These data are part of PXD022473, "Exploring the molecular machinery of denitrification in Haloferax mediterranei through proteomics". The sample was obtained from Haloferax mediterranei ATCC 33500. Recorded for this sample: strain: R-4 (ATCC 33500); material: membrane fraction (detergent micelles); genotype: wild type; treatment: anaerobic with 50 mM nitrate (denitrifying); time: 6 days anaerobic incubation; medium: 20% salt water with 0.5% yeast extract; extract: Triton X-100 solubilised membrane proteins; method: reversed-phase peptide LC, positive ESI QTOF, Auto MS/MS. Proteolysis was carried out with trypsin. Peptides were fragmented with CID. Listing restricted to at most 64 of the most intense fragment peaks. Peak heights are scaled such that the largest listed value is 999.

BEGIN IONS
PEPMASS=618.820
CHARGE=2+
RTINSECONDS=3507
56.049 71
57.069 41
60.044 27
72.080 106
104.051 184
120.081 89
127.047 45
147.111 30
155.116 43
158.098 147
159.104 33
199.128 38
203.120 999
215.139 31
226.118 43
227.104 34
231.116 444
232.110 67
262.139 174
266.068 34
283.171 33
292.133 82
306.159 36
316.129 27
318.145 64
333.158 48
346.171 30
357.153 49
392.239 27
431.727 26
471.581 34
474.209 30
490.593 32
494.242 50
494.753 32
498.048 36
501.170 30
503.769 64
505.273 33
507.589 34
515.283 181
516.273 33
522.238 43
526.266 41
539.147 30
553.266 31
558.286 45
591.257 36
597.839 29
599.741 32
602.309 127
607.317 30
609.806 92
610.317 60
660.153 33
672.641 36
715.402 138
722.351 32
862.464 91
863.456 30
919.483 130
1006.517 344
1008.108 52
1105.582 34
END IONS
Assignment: MVSGFLSPGVDK (0.99)
Mods: none; Molecular formula: C55H89N13O17S; Monoisotopic mass: 1235.6220 Da; Bond coverage: 9 of 11; Organism: Haloferax mediterranei; Neutral mass: 1235.625 Da; Residues the ladder does not order: P8-V10
Peak assignments:
Imm-S 60.04
Imm-V 72.08
Imm-M 104.05
Imm-F 120.08
y1 147.11
a2 203.12
b2 231.12
y2 262.14
b3 318.15
b4-H2O 357.15
a5 494.24
y10-H2O 2+ 494.75
y10 2+ 503.77
y5 515.28
b5 522.24
y6 602.31
prec-H2O 2+ 609.81
y7 715.40
b7 722.35
y8 862.46
y9 919.48
y10 1006.52
y11 1105.58